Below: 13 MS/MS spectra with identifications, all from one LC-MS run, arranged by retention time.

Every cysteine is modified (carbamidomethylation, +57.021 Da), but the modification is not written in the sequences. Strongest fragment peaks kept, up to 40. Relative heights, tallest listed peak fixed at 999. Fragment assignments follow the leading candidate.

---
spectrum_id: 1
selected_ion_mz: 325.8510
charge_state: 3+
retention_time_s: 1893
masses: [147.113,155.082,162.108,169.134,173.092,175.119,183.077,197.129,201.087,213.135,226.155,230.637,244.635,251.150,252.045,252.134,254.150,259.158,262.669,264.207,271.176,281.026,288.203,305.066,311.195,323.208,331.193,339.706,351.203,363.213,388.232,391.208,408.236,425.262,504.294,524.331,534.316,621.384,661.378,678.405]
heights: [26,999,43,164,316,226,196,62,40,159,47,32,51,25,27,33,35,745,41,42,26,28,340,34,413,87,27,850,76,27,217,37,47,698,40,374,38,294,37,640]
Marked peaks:
m/z 175.119: y1
m/z 288.203: y2
m/z 425.262: y3
m/z 213.135: y3^2
m/z 524.331: y4
m/z 262.669: y4^2
m/z 621.384: y5
m/z 311.195: y5^2
m/z 678.405: y6
m/z 339.706: y6^2
m/z 388.232: y7^2
m/z 259.158: y7^3
m/z 201.087: b2
m/z 271.176: y2-NH3
m/z 408.236: y3-NH3
m/z 661.378: y6-NH3
m/z 331.193: y6-NH3^2
m/z 183.077: b2-H2O
m/z 173.092: a2
m/z 155.082: PG internal
m/z 169.134: PV-CO internal
m/z 197.129: PV internal
m/z 251.150: HL internal
m/z 252.134: PGP internal
m/z 254.150: GPV internal
m/z 351.203: PGPV internal
m/z 391.208: GPVH internal
First choice: EAPGPVHLR
Assignment confidence: 0.99

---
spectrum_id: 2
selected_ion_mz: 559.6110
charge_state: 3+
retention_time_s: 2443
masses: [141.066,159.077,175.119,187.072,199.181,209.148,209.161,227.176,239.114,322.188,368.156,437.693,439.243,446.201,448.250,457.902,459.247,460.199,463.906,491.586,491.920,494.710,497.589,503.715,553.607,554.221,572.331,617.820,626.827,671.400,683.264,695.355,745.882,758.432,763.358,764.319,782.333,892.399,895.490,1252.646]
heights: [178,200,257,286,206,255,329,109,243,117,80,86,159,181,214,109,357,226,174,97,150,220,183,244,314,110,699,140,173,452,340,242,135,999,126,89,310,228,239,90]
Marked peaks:
m/z 175.119: y1
m/z 322.188: y2
m/z 459.247: y3
m/z 572.331: y4
m/z 671.400: y5
m/z 758.432: y6
m/z 895.490: y7
m/z 448.250: y7^2
m/z 1252.646: y10
m/z 626.827: y10^2
m/z 695.355: y11^2
m/z 463.906: y11^3
m/z 745.882: y12^2
m/z 497.589: y12^3
m/z 187.072: b2
m/z 554.221: b5
m/z 683.264: b6
m/z 782.333: b7
m/z 460.199: b8^2
m/z 503.715: b9^2
m/z 439.243: y7-H2O^2
m/z 617.820: y10-H2O^2
m/z 764.319: b7-H2O
m/z 494.710: b9-H2O^2
m/z 159.077: a2
m/z 553.607: parent-H2O^3
m/z 239.114: TH internal
m/z 368.156: ETH internal
First choice: GETHEEVHSVLHFR
Assignment confidence: 0.99

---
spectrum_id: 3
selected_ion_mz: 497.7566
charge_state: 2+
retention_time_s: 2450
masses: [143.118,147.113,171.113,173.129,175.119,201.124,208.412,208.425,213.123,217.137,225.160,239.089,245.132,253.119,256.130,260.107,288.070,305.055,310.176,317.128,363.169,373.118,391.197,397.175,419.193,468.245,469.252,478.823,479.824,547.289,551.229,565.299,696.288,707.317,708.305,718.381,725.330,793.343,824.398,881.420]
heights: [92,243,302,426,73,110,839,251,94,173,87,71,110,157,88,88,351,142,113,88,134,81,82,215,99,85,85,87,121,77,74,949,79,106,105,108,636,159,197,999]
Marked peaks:
m/z 147.113: y1
m/z 310.176: y2
m/z 468.245: y4
m/z 565.299: y5
m/z 725.330: y6
m/z 363.169: y6^2
m/z 824.398: y7
m/z 881.420: y8
m/z 171.113: b2
m/z 547.289: y5-H2O
m/z 707.317: y6-H2O
m/z 708.305: y6-NH3
m/z 143.118: a2
m/z 256.130: PSA internal
m/z 260.107: VC internal
m/z 317.128: GVC internal
m/z 419.193: PSAY internal
First choice: IGVCPSAYK
Assignment confidence: 0.99

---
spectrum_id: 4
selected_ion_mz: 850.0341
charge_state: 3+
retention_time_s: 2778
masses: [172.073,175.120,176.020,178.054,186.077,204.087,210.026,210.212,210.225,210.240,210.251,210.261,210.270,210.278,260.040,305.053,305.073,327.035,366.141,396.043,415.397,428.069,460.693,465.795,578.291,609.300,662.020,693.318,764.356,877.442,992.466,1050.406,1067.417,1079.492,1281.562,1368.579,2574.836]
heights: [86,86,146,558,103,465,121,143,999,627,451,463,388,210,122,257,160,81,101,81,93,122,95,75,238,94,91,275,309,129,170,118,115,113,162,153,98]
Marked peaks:
m/z 175.120: y1
m/z 578.291: y6
m/z 693.318: y7
m/z 764.356: y8
m/z 877.442: y9
m/z 992.466: y10
m/z 1079.492: y11
m/z 1281.562: y13
m/z 1368.579: y14
m/z 460.693: b9^2
m/z 1067.417: b10
First choice: EHSPPEDGAM(ox)LSDSSDLADSTSGAR
Assignment confidence: 0.90

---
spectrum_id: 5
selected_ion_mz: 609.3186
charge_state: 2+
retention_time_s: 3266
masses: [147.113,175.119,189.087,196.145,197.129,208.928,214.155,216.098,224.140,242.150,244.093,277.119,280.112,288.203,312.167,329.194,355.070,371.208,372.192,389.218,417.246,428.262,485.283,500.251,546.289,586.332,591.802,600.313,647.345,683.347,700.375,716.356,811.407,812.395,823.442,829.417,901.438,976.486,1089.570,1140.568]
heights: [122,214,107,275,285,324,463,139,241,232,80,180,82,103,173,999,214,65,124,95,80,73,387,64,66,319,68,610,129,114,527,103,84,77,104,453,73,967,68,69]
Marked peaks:
m/z 175.119: y1
m/z 329.194: y3
m/z 428.262: y4
m/z 485.283: y5
m/z 586.332: y6
m/z 700.375: y7
m/z 829.417: y8
m/z 976.486: y9
m/z 1089.570: y10
m/z 242.150: b2
m/z 389.218: b3
m/z 312.167: y3-NH3
m/z 683.347: y7-NH3
m/z 811.407: y8-H2O
m/z 812.395: y8-NH3
m/z 224.140: b2-H2O
m/z 371.208: b3-H2O
m/z 372.192: b3-NH3
m/z 500.251: b4-H2O
m/z 214.155: a2
m/z 600.313: parent-H2O^2
m/z 197.129: VP internal
m/z 216.098: NT internal
m/z 244.093: EN internal
m/z 277.119: FE internal
First choice: QLFENTGVPGR
Assignment confidence: 0.99

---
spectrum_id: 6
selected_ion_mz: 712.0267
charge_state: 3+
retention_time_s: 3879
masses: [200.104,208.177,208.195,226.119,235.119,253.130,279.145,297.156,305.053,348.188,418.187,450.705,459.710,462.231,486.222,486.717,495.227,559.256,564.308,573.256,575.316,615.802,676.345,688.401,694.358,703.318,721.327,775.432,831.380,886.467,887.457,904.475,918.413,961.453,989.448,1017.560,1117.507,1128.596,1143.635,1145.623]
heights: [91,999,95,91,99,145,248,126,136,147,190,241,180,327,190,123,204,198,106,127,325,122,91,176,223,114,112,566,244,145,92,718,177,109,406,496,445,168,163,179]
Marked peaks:
m/z 348.188: y3
m/z 462.231: y4
m/z 575.316: y5
m/z 688.401: y6
m/z 775.432: y7
m/z 904.475: y8
m/z 1017.560: y9
m/z 1145.623: y10
m/z 418.187: b3
m/z 703.318: b6
m/z 831.380: b7
m/z 918.413: b8
m/z 459.710: b8^2
m/z 989.448: b9
m/z 495.227: b9^2
m/z 1117.507: b10
m/z 559.256: b10^2
m/z 615.802: b11^2
m/z 886.467: y8-H2O
m/z 887.457: y8-NH3
m/z 1128.596: y10-NH3
m/z 564.308: y10-H2O^2
m/z 450.705: b8-H2O^2
m/z 486.222: b9-H2O^2
m/z 486.717: b9-NH3^2
m/z 961.453: a9
m/z 200.104: AQ internal
First choice: TCRPSTQSAQIESLLNSNK
Assignment confidence: 0.99

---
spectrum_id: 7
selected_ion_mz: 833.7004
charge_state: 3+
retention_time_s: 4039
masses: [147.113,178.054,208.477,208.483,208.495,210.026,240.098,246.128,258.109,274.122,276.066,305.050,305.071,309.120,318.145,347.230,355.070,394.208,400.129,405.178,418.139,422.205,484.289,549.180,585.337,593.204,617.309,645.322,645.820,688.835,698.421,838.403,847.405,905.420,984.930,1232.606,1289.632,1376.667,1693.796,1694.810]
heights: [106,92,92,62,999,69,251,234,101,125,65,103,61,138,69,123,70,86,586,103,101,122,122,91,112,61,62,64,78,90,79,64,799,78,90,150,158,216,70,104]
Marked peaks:
m/z 147.113: y1
m/z 347.230: y3
m/z 484.289: y4
m/z 585.337: y5
m/z 698.421: y6
m/z 1232.606: y10
m/z 1289.632: y11
m/z 645.322: y11^2
m/z 1376.667: y12
m/z 688.835: y12^2
m/z 1693.796: y15
m/z 847.405: y15^2
m/z 984.930: y17^2
m/z 258.109: b2
m/z 418.139: b3
m/z 838.403: y15-H2O^2
m/z 240.098: b2-H2O
m/z 400.129: b3-H2O
m/z 246.128: CI-CO internal
m/z 274.122: CI internal
m/z 276.066: CD internal
m/z 318.145: PGY internal
m/z 405.178: PGYS internal
m/z 549.180: CICD internal
m/z 645.820: y11^2 13C
m/z 1694.810: y15 13C
First choice: EQCICDPGYSGPNCYLTHSLK
Assignment confidence: 0.99

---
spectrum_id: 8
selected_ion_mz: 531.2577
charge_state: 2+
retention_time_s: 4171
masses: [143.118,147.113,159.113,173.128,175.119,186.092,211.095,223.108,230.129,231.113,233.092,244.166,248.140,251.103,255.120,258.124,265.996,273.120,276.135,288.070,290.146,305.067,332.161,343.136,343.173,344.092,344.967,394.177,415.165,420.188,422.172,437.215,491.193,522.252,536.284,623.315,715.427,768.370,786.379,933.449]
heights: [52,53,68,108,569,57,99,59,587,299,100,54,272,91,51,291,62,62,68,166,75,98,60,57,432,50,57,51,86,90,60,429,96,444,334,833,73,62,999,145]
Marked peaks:
m/z 175.119: y1
m/z 290.146: y2
m/z 437.215: y3
m/z 536.284: y4
m/z 623.315: y5
m/z 786.379: y6
m/z 933.449: y7
m/z 276.135: b2
m/z 273.120: y2-NH3
m/z 420.188: y3-NH3
m/z 768.370: y6-H2O
m/z 258.124: b2-H2O
m/z 422.172: b3-NH3
m/z 248.140: a2
m/z 522.252: parent-H2O^2
m/z 223.108: YS-CO internal
m/z 233.092: YS-H2O internal
m/z 251.103: YS internal
First choice: QFYSVFDR
Assignment confidence: 0.99

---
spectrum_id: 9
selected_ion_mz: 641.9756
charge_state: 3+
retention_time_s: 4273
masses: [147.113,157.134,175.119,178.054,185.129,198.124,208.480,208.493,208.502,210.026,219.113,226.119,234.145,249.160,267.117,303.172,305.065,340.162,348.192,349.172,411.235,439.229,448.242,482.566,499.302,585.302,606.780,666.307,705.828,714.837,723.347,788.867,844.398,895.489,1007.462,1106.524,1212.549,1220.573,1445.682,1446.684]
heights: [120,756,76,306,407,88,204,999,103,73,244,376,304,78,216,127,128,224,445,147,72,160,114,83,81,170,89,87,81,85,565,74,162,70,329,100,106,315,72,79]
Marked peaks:
m/z 147.113: y1
m/z 234.145: y2
m/z 349.172: y3
m/z 448.242: y4
m/z 585.302: y5
m/z 844.398: y7
m/z 1007.462: y8
m/z 1106.524: y9
m/z 1220.573: y10
m/z 1445.682: y12
m/z 723.347: y12^2
m/z 788.867: y13^2
m/z 185.129: b2
m/z 348.192: b3
m/z 666.307: y11-NH3^2
m/z 714.837: y12-NH3^2
m/z 157.134: a2
m/z 198.124: PQ-CO internal
m/z 226.119: PQ internal
m/z 340.162: PQN internal
m/z 439.229: PQNV internal
m/z 1446.684: y12 13C
First choice: AIYMPQNVYCVHVDSK
Assignment confidence: 0.99

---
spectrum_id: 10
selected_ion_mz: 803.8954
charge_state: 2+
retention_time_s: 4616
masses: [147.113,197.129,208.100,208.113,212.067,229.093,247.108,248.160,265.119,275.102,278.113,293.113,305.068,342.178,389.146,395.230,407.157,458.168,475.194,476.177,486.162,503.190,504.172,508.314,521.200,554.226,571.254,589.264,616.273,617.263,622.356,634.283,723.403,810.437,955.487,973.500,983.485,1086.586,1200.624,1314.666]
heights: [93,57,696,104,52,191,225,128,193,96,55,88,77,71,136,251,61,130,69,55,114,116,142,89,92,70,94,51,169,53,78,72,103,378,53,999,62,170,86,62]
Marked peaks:
m/z 147.113: y1
m/z 248.160: y2
m/z 395.230: y3
m/z 508.314: y4
m/z 622.356: y5
m/z 723.403: y6
m/z 810.437: y7
m/z 973.500: y8
m/z 1086.586: y9
m/z 1200.624: y10
m/z 1314.666: y11
m/z 293.113: b2
m/z 407.157: b3
m/z 521.200: b4
m/z 634.283: b5
m/z 955.487: y8-H2O
m/z 275.102: b2-H2O
m/z 389.146: b3-H2O
m/z 503.190: b4-H2O
m/z 504.172: b4-NH3
m/z 616.273: b5-H2O
m/z 617.263: b5-NH3
m/z 265.119: a2
m/z 229.093: NN internal
m/z 278.113: YN internal
m/z 342.178: NNI internal
First choice: EYNNIYSTNIFTK
Assignment confidence: 0.99

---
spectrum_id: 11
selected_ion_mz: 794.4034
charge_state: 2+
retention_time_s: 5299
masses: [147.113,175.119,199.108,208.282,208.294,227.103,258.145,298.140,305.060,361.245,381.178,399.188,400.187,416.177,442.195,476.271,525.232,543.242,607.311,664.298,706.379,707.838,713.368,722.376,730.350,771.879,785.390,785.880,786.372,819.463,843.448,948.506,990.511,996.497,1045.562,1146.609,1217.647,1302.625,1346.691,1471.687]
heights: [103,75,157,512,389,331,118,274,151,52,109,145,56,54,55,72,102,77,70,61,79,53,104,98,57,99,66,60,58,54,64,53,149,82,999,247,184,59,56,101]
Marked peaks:
m/z 147.113: y1
m/z 361.245: y3
m/z 476.271: y4
m/z 607.311: y5
m/z 706.379: y6
m/z 819.463: y7
m/z 948.506: y8
m/z 1045.562: y9
m/z 1146.609: y10
m/z 1217.647: y11
m/z 1346.691: y12
m/z 722.376: y13^2
m/z 442.195: b5
m/z 543.242: b6
m/z 713.368: y13-H2O^2
m/z 525.232: b6-H2O
m/z 785.390: parent-H2O^2
m/z 199.108: TP internal
m/z 227.103: PE internal
m/z 298.140: PEA internal
m/z 399.188: PEAT internal
First choice: GSPEATPELVMDTLK
Assignment confidence: 0.99

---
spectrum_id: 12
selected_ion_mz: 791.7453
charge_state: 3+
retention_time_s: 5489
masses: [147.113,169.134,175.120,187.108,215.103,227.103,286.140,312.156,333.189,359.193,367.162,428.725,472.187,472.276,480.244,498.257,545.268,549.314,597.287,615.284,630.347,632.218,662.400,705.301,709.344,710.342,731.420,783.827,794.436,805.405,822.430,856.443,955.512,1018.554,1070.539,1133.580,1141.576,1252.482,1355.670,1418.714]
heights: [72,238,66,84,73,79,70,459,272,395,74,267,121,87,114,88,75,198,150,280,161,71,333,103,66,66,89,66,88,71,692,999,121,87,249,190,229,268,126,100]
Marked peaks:
m/z 147.113: y1
m/z 359.193: y3
m/z 472.276: y4
m/z 630.347: y6
m/z 856.443: y8
m/z 428.725: y8^2
m/z 955.512: y9
m/z 1070.539: y10
m/z 1141.576: y11
m/z 1355.670: y13
m/z 549.314: b5
m/z 662.400: b6
m/z 822.430: b7
m/z 1018.554: b9
m/z 1133.580: b10
m/z 1418.714: b13
m/z 805.405: b7-NH3
m/z 794.436: a7
m/z 187.108: VD-CO internal
m/z 215.103: VD internal
m/z 227.103: PE internal
m/z 286.140: DVA internal
m/z 312.156: PVD internal
m/z 472.187: CPVD internal
m/z 498.257: PEGTL internal
m/z 597.287: PVDVAD internal
First choice: LHANLLCPVDVADVPEGTLPDK
Assignment confidence: 0.99

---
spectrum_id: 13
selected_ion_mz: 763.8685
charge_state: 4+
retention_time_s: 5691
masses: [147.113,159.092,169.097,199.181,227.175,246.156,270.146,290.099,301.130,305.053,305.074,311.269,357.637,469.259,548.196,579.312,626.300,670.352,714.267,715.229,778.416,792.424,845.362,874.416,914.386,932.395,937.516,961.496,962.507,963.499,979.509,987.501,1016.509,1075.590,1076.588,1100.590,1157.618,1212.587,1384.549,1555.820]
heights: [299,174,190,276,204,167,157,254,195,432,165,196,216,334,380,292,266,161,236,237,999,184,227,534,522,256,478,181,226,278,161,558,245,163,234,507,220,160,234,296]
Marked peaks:
m/z 246.156: y2
m/z 626.300: y5
m/z 874.416: y7
m/z 987.501: y8
m/z 1100.590: y9
m/z 1555.820: y14
m/z 778.416: y14^2
m/z 979.509: y18^2
m/z 301.130: b2
m/z 548.196: b4
m/z 845.362: b7
m/z 932.395: b8
m/z 1384.549: b12
m/z 714.267: b6-H2O
m/z 357.637: b6-H2O^2
m/z 914.386: b8-H2O
m/z 169.097: PA internal
m/z 199.181: II-CO internal
m/z 227.175: II internal
m/z 270.146: PAT internal
m/z 290.099: SSD internal
First choice: HYSCPSLSYSSDLPATSVIITFHNEAR
Assignment confidence: 0.90

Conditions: Taxonomy: Mus musculus. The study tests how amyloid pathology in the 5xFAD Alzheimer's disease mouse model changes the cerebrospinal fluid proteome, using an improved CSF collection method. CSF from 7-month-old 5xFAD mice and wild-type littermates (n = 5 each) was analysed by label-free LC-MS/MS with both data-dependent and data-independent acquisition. Recorded for this sample: material: cerebrospinal fluid. Digestion: trypsin. Fragmentation by HCD; spectra measured on Q Exactive HF.